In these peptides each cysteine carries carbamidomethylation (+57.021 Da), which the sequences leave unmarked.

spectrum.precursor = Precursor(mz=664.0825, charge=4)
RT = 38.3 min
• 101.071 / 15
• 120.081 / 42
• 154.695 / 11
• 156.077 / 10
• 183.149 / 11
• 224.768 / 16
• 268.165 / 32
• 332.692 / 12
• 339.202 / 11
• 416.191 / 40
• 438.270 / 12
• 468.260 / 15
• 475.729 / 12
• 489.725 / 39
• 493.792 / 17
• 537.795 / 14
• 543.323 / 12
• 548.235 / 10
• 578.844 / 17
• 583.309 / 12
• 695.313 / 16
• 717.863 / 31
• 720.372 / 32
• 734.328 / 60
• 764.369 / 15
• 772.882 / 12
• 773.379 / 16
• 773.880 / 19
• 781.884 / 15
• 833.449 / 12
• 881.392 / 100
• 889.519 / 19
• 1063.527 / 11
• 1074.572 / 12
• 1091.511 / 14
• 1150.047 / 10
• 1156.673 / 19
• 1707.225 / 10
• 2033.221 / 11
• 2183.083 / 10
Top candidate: WFREDFPIQSSADLQIHTFSTK, 90%
Chemical formula: C122H177N31O36
Bonds covered: 9 of 21
From protein: Ig-like domain-containing protein (ANN_21792, A0ABQ8S705)
Taxon: Periplaneta americana
Precursor neutral mass: 2652.301 Da
Peaks accounted for: 101.071 is imm. Q; 120.081 is imm. F; 339.202 is internal PIQ; 489.725 is b7(2+); 537.795 is y9(2+); 583.309 is y5; 717.863 is y13(2+); 720.372 is y6; 734.328 is b5; 772.882 is y14-H2O(2+); 773.379 is y14-NH3(2+); 773.880 is y14-NH3(2+) M+1; 781.884 is y14(2+); 833.449 is y7; 881.392 is b6; 1063.527 is a8; 1091.511 is b8

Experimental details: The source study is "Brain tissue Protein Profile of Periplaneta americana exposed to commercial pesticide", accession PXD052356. Taxonomy: Periplaneta americana. Experimental condition: material: brain tissue; treatment: commercial pesticide (Laxman Rekha). enzyme=trypsin. MS/MS on Q Exactive, fragmentation by HCD.